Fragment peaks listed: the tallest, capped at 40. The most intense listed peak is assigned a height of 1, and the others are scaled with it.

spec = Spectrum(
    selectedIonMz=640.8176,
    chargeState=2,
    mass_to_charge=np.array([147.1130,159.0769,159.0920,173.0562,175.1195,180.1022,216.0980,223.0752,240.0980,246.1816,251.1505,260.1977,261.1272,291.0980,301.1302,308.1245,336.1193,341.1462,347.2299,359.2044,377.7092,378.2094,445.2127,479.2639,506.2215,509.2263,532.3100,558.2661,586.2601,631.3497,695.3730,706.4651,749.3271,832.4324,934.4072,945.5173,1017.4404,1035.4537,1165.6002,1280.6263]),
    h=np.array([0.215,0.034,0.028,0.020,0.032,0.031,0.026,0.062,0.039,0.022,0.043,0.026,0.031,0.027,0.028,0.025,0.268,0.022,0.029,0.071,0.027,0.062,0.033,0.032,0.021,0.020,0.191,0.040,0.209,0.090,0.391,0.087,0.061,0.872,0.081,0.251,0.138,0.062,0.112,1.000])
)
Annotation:
* 147.1130 = y1
* 246.1816 = y2
* 347.2299 = y3
* 532.3100 = y5
* 695.3730 = y6
* 832.4324 = y7
* 945.5173 = y8
* 1165.6002 = y10
* 173.0562 = b2
* 336.1193 = b3
* 586.2601 = b5
* 749.3271 = b6
* 934.4072 = b8
* 1035.4537 = b9
* 1017.4404 = b9-H2O
* 509.2263 = b9-H2O++
* 308.1245 = a3
* 558.2661 = a5
* 1280.6263 = precursor
* 251.1505 = internal IH
* 301.1302 = internal HY
Peptide: DGYIHYGQTVK (prob. 99%)
Formula: C58H85N15O18
Precursor mass error: +0.7 ppm
Share of listed intensity explained: 84%
Bonds covered: 9 of 10
From protein: Recombining binding protein suppressor of hairless (Rbpj, P31266)
Residues: 265-275
Observed mass: 1279.621 Da

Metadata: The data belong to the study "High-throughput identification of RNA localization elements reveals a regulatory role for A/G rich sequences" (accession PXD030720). Sample species: Mus musculus. Conditions of this sample: material: RNA pull-down eluate from differentiated neuronal cell lysate; extract: desthiobiotinylated RNA affinity purification. The enzyme used for digestion was trypsin. The instrument was Q Exactive HF. Processing: isotope clusters collapsed and converted to charge 1; other peaks left as measured.